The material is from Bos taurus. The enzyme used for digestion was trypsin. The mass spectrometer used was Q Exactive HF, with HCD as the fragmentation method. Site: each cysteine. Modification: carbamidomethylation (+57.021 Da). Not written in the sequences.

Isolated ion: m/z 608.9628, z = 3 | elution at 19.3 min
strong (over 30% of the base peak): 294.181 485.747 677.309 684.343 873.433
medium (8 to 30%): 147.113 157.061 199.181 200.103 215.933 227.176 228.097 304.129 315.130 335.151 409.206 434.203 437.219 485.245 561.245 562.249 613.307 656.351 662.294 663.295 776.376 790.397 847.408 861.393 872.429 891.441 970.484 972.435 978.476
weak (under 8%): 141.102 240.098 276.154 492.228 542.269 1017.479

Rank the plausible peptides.
ARGGEAAAYSTLGQTDEK
Confidence: 0.99

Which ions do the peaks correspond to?
147.113: y1 +K
276.154: y2 +E
492.228: y4 +TD
677.309: y6 +GQ
790.397: y7 +L
891.441: y8 +T
978.476: y9 +S
542.269: b6
613.307: b7 +A
684.343: b8 +A
847.408: b9 +Y
873.433: y8-H2O
437.219: y8-H2O++
1017.479: b11-H2O
656.351: a8
315.130: internal-GGEA

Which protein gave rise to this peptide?
Secretogranin-1 (CHGB, P23389), residues 392 to 409.

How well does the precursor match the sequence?
Theoretical m/z = 608.9623, thus error = +0.9 ppm.